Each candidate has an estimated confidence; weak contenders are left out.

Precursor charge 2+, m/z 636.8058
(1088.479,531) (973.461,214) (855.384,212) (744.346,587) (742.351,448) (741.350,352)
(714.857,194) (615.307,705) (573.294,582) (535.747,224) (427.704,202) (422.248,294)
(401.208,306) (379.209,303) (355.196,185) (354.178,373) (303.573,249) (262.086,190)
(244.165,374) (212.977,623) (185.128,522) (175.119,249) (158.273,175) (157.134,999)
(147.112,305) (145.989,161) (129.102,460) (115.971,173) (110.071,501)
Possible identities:
1. ALDTQEGADQPK, very strong
Theoretical neutral mass: 1271.5994 Da
Mass error: -1.8 ppm
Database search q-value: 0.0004
Protein: 6-phosphofructo-2-kinase/fructose-2,6-bisphosphatase 2 (PFKFB2, P26285)
Species: Bos taurus
Order taken from the database: A1-L2, G7-Q10
Interpreted peaks:
(1088.479,531)[y10] (973.461,214)[y9] (855.384,212)[y8-NH3] (744.346,587)[y7] (742.351,448)[?] (741.350,352)[?]
(714.857,194)[?] (615.307,705)[y6] (573.294,582)[?] (535.747,224)[y10-H2O++] (427.704,202)[y8-H2O++] (422.248,294)[?]
(401.208,306)[b4] (379.209,303)[?] (355.196,185)[y3-NH3] (354.178,373)[?] (303.573,249)[?] (262.086,190)[?]
(244.165,374)[y2] (212.977,623)[?] (185.128,522)[b2] (175.119,249)[?] (158.273,175)[?] (157.134,999)[a2]
(147.112,305)[y1] (145.989,161)[?] (129.102,460)[y1-H2O] (115.971,173)[?] (110.071,501)[?]

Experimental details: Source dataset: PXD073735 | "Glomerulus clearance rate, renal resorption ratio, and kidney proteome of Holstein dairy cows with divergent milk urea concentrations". Source species: Bos taurus. Conditions of this sample: strain: German Holstein; material: kidney cortex and medulla; medium: total mixed ration, 15% crude protein. Digested with trypsin. For these measurements the instrument was Q Exactive HF.